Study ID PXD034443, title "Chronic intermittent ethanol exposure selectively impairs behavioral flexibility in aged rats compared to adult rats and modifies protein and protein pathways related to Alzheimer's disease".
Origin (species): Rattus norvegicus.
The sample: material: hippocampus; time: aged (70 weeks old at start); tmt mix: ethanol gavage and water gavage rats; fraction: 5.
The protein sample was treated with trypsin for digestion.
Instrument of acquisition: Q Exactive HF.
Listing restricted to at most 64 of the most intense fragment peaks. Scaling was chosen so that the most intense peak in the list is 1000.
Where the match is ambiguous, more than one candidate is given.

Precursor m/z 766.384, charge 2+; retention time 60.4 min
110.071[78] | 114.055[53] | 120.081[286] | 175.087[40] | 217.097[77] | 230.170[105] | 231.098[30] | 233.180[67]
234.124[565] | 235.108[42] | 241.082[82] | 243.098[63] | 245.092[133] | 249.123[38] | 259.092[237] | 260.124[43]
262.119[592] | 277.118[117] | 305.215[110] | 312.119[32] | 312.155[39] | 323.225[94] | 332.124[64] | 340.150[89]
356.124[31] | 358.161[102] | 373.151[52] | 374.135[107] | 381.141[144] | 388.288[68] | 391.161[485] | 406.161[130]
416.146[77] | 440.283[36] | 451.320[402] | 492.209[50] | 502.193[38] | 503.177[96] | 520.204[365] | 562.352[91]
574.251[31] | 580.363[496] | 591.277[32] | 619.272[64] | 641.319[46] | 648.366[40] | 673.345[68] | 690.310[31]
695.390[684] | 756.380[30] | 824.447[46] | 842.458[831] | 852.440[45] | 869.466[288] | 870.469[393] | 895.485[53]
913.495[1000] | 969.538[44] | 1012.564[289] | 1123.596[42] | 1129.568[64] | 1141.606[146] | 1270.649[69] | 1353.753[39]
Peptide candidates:
1. NFEEVAFDEK[TMTpro] - 0.99
Modifications: a TMTpro tag on K10
Formula: C63[13C]7H103N13[15N]2O23
Explained intensity: 78%
Bonds covered: 8 of 9
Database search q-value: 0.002
From protein: Protein disulfide-isomerase (P4hb, P04785)
Position in protein: 378-387
Protein's organism: Rattus norvegicus
Matched peaks:
451.320	y1
580.363	y2
695.390	y3
842.458	y4
913.495	y5
1012.564	y6
1141.606	y7
1270.649	y8
262.119	b2
391.161	b3
520.204	b4
619.272	b5
690.310	b6
562.352	y2-18
824.447	y4-18
895.485	y5-18
1123.596	y7-18
245.092	b2-17
373.151	b3-18
374.135	b3-17
502.193	b4-18
503.177	b4-17
234.124	a2
492.209	a4
591.277	a5
231.098	EE-28 internal
241.082	EE-18 internal
249.123	FE-28 internal
259.092	EE internal
277.118	FE internal
340.150	EEV-18 internal
358.161	EEV internal
406.161	FEE internal
120.081	imm F
305.215	intact tag